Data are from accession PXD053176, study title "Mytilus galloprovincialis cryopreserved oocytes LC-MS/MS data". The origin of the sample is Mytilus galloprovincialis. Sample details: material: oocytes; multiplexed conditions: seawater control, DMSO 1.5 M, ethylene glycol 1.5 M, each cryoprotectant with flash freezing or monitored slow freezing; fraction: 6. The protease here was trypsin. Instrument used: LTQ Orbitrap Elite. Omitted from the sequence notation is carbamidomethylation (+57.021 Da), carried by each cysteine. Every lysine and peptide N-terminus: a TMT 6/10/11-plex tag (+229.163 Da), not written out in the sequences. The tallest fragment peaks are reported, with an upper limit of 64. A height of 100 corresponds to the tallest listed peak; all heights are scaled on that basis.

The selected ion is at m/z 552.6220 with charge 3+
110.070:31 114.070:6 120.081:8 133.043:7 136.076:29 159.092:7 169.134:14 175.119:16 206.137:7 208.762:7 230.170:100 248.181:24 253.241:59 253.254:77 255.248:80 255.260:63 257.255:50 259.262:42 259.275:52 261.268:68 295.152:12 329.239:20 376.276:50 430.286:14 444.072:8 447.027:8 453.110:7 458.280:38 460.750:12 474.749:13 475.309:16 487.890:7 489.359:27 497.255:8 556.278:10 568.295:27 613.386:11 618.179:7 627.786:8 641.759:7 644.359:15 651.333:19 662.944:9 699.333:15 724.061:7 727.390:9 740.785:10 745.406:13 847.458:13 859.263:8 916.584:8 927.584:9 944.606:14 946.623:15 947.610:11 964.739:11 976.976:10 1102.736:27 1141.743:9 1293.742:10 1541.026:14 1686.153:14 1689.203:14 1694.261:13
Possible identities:
  VEWTPVM(ox)AGQHR, fairly high, 95%
Modified residues: oxidation on M7 | Molecular formula: C70[13C]4H115N20[15N]O20S | Calculated monoisotopic mass: 1654.8453 Da | Error: -0.7 ppm | Share of listed intensity explained: 24% | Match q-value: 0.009 | Source protein: Filamin (MGAL_10B000650, A0A8B6DL76) | Position in protein: 1423-1434 | Taxon: Mytilus galloprovincialis | Measured neutral mass: 1654.844 Da | Residues whose order the peaks leave open: P5-M7, G9-H11
Peak assignments: H immonium at 110.070, W immonium at 159.092, y1 at 175.119, cleaved tag at 230.170, y2-NH3 at 295.152, b1 at 329.239, a2 at 430.286, b2 at 458.280, y4 at 497.255, y5 at 568.295, b3 at 644.359, y6-CH4SO at 651.333, b4-H2O at 727.390, b4 at 745.406